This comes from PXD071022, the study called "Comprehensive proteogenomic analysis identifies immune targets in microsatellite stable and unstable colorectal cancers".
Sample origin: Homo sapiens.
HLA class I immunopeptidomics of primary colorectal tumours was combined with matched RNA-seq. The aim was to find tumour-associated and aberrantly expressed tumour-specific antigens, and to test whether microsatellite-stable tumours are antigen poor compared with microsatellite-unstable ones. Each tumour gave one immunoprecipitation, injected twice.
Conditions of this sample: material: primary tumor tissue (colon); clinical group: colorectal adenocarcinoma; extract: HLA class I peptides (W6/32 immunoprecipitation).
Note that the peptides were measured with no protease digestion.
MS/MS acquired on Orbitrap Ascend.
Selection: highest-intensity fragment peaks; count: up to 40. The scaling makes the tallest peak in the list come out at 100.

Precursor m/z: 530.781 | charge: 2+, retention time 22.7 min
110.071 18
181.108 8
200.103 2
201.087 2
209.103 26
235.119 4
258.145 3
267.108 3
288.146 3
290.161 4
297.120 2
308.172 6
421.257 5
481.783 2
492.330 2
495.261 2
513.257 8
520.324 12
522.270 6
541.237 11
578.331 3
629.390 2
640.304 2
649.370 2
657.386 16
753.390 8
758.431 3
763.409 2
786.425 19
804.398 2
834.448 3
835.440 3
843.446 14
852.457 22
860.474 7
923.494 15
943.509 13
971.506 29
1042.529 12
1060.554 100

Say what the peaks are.
541.237 is y5, 640.304 is y6, 753.390 is y7, 852.457 is y8, 923.494 is y9, 209.103 is b2, 308.172 is b3, 421.257 is b4, 520.324 is b5, 657.386 is b6, 786.425 is b7, 843.446 is b8, 971.506 is b9, 200.103 is y2-H2O, 201.087 is y2-NH3, 834.448 is y8-H2O, 290.161 is b3-H2O, 181.108 is a2, 492.330 is a5, 629.390 is a6, 758.431 is a7, 943.509 is a9, 522.270 is parent-NH3++, 1060.554 is parent, 267.108 is internal-HE, 110.071 is immonium H

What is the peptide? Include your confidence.
HAVLVHEGQA (prob. 0.99)

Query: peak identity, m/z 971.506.
That peak, m/z 971.506, is b9: the first 9 residues (HAVLVHEGQ), charge 1+.

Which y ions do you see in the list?
y5, y6, y7, y8 and y9.

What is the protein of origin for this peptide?
Ubiquitin carboxyl-terminal hydrolase 28 (USP28, Q96RU2), residues 587 to 596; it is shared, with other genes numbering 1.